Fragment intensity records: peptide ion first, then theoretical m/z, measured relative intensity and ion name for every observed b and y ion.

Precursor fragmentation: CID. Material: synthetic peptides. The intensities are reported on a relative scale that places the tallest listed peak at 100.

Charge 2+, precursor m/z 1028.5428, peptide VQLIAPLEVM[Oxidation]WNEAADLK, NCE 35
341.218	9	b3
375.224	2	y3
446.261	2	y4
454.302	7	b4
517.298	3	y5
525.340	18	b5
646.341	2	y6
735.476	3	b7
760.384	7	y7
766.377	11	y13^2
801.895	19	y14^2
858.437	6	y15^2
864.519	7	b8
914.979	6	y16^2
946.463	10	y8
963.587	9	b9
1093.498	16	y9
1110.623	4	b10
1192.567	16	y10
1296.702	3	b11
1321.609	11	y11
1410.745	1	b12
1434.693	2	y12
1531.746	100	y13
1539.788	3	b13
1602.783	37	y14
1610.825	2	b14
1681.862	2	b15
1715.867	6	y15
1796.889	2	b16
1828.951	2	y16

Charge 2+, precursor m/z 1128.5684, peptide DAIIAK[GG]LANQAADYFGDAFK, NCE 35
365.218	10	y3
413.239	4	b4
480.245	6	y4
484.277	7	b5
537.267	26	y5
552.753	1	y10^2
612.341	5	b11^2
684.335	32	y6
705.373	2	b13^2
709.323	1	y13^2
726.414	17	b6
839.499	15	b7
847.398	70	y7
886.934	18	y15^2
910.536	20	b8
922.452	27	y16^2
946.463	1	b17^2
962.425	48	y8
978.994	29	y17^2
981.981	3	b18^2
1024.579	12	b9
1033.463	63	y9
1035.536	7	y18^2
1055.516	2	b19^2
1104.500	67	y10
1152.637	10	b10
1223.674	13	b11
1232.558	25	y11
1294.711	15	b12
1346.601	76	y12
1409.738	35	b13
1417.638	100	y13
1530.722	71	y14
1572.802	14	b14
1719.870	15	b15
1772.860	16	y15
1776.891	2	b16
1843.897	13	y16
1891.918	12	b17
1956.981	2	y17
1962.956	6	b18

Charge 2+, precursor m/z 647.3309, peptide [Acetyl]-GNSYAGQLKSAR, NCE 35
214.082	4	b2
246.156	4	y2
301.114	20	b3
333.188	35	y3
380.227	5	y7^2
415.746	17	y8^2
461.283	29	y4
464.178	24	b4
497.277	27	y9^2
535.215	20	b5
540.793	24	y10^2
574.367	31	y5
592.236	7	b6
597.815	16	y11^2
702.426	17	y6
720.295	2	b7
759.447	100	y7
830.484	100	y8
833.379	18	b8
993.548	24	y9
1048.506	3	b10
1080.580	4	y10
1119.543	5	b11

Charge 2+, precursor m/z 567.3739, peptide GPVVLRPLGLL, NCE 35
245.186	2	y2
254.150	10	b3
302.207	2	y3
353.218	11	b4
440.803	2	y8^2
445.285	8	b9^2
466.302	15	b5
490.337	6	y9^2
501.827	100	b10^2
512.344	35	y5
538.863	8	y10^2
622.404	45	b6
668.445	28	y6
719.456	2	b7
781.529	45	y7
832.540	7	b8
880.598	25	y8
889.562	5	b9
979.666	4	y9
1002.646	8	b10

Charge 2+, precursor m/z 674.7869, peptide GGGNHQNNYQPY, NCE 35
279.134	48	y2
390.163	2	b8^2
407.193	3	y3
535.724	4	b10^2
584.250	5	b11^2
665.275	7	b7
779.318	2	b8
942.381	9	b9
1070.440	100	b10

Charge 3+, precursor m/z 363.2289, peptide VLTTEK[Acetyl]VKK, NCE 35
213.160	14	b2
272.694	2	y4^2
387.740	3	y6^2
438.263	100	y7^2
494.806	20	y8^2

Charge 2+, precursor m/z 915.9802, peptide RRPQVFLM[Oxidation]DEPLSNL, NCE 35
543.314	29	y5
580.306	29	b9^2
644.827	29	b10^2
672.356	71	y6
784.458	43	b6
850.433	43	b14^2
897.542	29	b7
1159.604	100	b9

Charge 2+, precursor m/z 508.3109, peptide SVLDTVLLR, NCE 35
175.119	6	y1
187.108	30	b2
288.203	19	y2
300.192	11	b3
301.205	2	y5^2
401.287	25	y3
415.219	28	b4
464.795	3	y8^2
500.355	27	y4
516.266	3	b5
601.403	17	y5
615.335	10	b6
716.430	37	y6
728.419	8	b7
829.514	100	y7
841.503	5	b8